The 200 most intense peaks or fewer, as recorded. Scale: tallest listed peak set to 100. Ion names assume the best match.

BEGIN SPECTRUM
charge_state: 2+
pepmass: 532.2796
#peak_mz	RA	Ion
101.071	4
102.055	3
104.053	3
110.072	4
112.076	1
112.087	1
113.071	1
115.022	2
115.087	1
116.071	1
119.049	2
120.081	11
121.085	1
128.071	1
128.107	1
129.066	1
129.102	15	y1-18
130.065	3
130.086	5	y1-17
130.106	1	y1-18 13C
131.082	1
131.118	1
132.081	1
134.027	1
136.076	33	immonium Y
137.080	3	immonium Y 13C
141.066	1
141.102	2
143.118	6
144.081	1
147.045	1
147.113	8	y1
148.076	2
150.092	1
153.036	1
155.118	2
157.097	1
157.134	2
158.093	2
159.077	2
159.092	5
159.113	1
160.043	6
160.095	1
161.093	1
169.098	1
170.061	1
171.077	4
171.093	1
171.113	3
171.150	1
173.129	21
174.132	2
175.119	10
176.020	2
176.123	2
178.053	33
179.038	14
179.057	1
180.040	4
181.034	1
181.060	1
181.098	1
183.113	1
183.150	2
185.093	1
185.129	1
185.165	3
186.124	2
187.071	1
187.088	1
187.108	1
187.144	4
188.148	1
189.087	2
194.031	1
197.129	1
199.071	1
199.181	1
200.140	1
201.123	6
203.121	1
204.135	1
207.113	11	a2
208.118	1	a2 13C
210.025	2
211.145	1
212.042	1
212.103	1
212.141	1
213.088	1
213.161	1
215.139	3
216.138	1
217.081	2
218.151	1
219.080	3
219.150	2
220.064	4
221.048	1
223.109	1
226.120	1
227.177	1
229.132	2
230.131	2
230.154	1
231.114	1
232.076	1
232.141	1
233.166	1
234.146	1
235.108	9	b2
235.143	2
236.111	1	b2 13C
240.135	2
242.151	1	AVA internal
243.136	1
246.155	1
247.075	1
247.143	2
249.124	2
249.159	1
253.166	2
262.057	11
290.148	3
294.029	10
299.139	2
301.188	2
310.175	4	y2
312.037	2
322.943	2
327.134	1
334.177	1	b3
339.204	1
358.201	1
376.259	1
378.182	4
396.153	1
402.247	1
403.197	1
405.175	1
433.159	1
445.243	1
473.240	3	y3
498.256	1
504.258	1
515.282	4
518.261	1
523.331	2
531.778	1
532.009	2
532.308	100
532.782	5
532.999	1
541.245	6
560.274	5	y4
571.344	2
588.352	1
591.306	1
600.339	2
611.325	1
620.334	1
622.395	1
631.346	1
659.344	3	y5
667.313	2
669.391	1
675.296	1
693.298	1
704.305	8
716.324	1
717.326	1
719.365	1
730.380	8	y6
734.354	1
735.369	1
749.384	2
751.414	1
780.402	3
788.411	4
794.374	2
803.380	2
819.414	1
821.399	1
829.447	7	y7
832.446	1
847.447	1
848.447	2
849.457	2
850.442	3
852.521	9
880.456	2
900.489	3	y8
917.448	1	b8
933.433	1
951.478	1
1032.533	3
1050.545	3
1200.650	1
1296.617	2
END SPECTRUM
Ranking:
1. YAVAVSYYK	highly likely
Theoretical neutral mass: 1062.5386 Da; Precursor mass error: +5.7 ppm; Bonds covered: 8 of 8; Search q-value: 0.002; Measured neutral mass: 1062.545 Da

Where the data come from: Enzyme: trypsin. Peaks come from MaxQuant's processed lists, in which most multiply charged fragments are given as 1+.